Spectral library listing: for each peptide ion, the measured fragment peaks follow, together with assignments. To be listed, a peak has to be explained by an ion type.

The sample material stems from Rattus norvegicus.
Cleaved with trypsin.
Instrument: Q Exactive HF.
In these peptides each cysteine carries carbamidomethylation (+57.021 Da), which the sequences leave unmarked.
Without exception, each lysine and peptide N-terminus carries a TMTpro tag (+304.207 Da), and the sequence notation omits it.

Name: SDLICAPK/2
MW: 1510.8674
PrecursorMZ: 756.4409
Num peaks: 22
305.21 66 whole tag
392.25 73 b1
451.32 81 y1
507.27 282 b2
548.37 625 y2
592.36 35 a3
619.41 149 y3
620.36 260 b3
705.45 53 a4
733.44 277 b4
747.44 28 precursor-H2O(2+)
762.41 15 y4-NH3
779.44 265 y4
865.48 65 a5
892.53 73 y5
893.47 301 b5
936.51 53 a6
946.50 10 b6-H2O
964.51 317 b6
1005.61 82 y6
1120.64 28 y7
1511.87 999 precursor
Confidence in the match: firm

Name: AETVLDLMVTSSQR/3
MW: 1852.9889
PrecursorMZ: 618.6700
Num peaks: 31
173.13 27 internal TV-CO
175.12 116 y1
201.12 87 internal TV
229.12 122 internal LD
286.15 37 y2-NH3
305.21 42 whole tag
328.19 41 internal VLD
348.26 34 a1
373.18 31 y3-NH3
376.25 62 b1
390.21 83 y3
477.24 191 y4
505.29 139 b2
560.28 28 y5-H2O
561.26 32 y5-NH3
578.29 590 y5
588.33 300 b3-H2O
606.34 548 b3
659.35 33 y6-H2O
677.36 682 y6
687.40 213 b4-H2O
705.41 776 b4
790.39 24 y7-H2O
808.40 537 y7
818.49 152 b5
915.51 29 b6-H2O
921.48 162 y8
933.52 999 b6
1036.51 241 y9
1046.61 152 b7
1149.59 69 y10
Confidence in the match: firm

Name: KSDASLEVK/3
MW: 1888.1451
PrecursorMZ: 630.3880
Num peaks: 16
305.21 266 whole tag
451.32 414 y1
550.39 200 y2
679.43 198 y3
709.52 114 a1
737.52 252 b1
792.51 80 y4
939.58 328 b3
950.59 196 y6
1010.61 88 b4
1097.65 173 b5
1152.65 127 y8
1210.73 141 b6
1339.77 465 b7
1438.84 185 b8
1889.15 999 precursor
Confidence in the match: firm

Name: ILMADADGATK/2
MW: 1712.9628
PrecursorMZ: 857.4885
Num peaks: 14
305.21 515 whole tag
390.30 164 a1
418.30 434 b1
451.32 999 y1
531.38 225 b2
552.37 120 y2
662.43 125 b3
680.43 229 y4
733.46 101 b4
866.49 132 y6
1034.55 549 b7
1183.60 90 y9
1296.68 156 y10
1713.97 570 precursor
Confidence in the match: firm

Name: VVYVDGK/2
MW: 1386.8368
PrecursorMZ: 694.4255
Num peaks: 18
305.21 275 whole tag
376.29 260 a1
404.28 639 b1
451.32 277 y1
475.36 41 a2
503.35 422 b2
508.34 559 y2
623.37 295 y3
638.42 72 a3
666.41 387 b3
722.44 219 y4
737.49 44 a4
765.48 217 b4
880.51 382 b5
885.50 340 y5
937.53 52 b6
984.57 309 y6
1387.85 999 precursor
Confidence in the match: firm

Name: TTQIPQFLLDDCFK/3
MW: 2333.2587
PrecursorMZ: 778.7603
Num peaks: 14
120.08 381 Imm-F
305.21 181 whole tag
373.19 175 internal PQF
406.26 68 b1
451.32 591 y1
598.39 204 y2
635.37 559 b3
720.46 135 a4
748.45 999 b4
758.42 164 y3
845.51 94 b5
873.45 126 y4
973.57 143 b6
988.47 69 y5
Confidence in the match: firm